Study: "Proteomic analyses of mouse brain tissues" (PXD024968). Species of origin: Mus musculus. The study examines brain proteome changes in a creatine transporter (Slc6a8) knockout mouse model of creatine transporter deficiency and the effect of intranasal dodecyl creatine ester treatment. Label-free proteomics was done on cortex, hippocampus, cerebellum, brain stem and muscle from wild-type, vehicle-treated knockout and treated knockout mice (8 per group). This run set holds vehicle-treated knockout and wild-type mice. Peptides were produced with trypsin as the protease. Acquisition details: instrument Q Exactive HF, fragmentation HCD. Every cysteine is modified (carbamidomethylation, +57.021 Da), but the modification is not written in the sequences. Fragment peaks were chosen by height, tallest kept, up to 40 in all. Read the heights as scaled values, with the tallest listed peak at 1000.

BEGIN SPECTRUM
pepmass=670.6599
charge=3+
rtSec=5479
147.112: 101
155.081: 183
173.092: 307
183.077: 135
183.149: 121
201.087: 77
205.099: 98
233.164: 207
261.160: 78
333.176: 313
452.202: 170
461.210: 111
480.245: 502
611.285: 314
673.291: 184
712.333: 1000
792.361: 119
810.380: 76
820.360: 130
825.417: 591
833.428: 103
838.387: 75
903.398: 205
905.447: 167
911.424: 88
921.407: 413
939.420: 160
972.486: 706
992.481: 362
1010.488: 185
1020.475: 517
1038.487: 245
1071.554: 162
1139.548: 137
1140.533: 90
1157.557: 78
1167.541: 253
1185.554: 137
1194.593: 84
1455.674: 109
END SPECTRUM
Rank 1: no confident match
Precursor neutral mass: 2008.958 Da